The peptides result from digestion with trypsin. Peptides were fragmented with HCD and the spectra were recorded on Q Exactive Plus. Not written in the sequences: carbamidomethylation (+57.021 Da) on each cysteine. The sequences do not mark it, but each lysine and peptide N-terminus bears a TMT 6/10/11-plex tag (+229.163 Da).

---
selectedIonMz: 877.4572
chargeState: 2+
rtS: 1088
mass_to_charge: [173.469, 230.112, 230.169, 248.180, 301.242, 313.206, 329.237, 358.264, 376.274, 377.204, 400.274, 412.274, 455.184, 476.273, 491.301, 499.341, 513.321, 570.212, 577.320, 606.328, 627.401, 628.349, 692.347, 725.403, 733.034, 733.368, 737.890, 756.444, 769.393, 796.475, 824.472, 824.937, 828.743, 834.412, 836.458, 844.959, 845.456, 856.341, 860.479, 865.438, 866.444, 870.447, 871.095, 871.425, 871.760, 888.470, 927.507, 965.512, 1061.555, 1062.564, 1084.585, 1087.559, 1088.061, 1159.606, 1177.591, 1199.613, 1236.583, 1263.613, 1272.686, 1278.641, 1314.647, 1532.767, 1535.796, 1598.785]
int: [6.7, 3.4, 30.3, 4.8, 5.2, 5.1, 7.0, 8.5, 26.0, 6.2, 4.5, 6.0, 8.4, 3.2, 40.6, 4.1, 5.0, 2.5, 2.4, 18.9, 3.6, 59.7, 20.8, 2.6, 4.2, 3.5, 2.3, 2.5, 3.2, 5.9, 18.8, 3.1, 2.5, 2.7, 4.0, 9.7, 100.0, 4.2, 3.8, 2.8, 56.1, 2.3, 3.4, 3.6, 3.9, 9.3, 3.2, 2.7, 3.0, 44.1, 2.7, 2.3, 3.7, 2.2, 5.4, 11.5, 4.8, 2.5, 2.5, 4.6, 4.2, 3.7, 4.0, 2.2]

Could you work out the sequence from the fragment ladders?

Charge 2+ and m/z 877.4572 put the neutral mass of the precursor at 1752.900 Da.

The y-ion series, read from the C-terminus, with a start of 19.018 (water plus a proton):
y1 376.274: +357.256 = K(+229.16)
y2 491.301: +115.027 = D
y3 606.328: +115.027 = a mass that would fit D
y4 769.393: +163.065 = Y
y5 866.444: +97.051 = P
y6 965.512: +99.068 = V
y7 1062.564: +97.052 = P
y8 1177.591: +115.027 = D
y9 1278.641: +101.050 = T
Mass difference, last y ion to MH+: 475.27 = a mass that would fit M(+15.99) + V, after taking off the terminal +229.16

The b series goes from the N-terminus, and its starting value is a proton (1.007):
b1 377.204: +376.197 = M(+15.99) with the terminal +229.16
b2 476.273: +99.069 = V
b3 577.320: +101.047 = T
b4 692.347: +115.027 = D
b6 888.470: +196.123 = a mass that would fit P + V
b(n) 1263.613: +375.143 = unidentified residues
MH+ less water exceeds the last b ion by 472.28, corresponding to a mass that would fit D + K(+229.16)

These singly charged ions give only part of the sequence: M[Oxidation]VTDPVPY[115.027 Da]DK.

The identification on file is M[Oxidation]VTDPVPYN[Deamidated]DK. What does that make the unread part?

115.027 = N[Deamidated] (calculated 115.027)
Whole peptide: calculated 1752.901 Da, measured 1752.900.

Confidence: 99%
Ions assigned: 230.17 cleaved tag | 358.26 y1-18 | 376.27 y1 | 377.20 b1 | 412.27 b2-64 | 476.27 b2 | 491.30 y2 | 513.32 b3-64 | 577.32 b3 | 606.33 y3 | 628.35 b4-64 | 692.35 b4 | 725.40 b5-64 | 769.39 y4 | 824.47 b6-64 | 845.46 precursor-64(2+) | 866.44 y5 | 888.47 b6 | 965.51 y6 | 1062.56 y7 | 1084.59 b8-64 | 1177.59 y8 | 1199.61 b9-64 | 1263.61 b9 | 1278.64 y9 | 1314.65 b10-64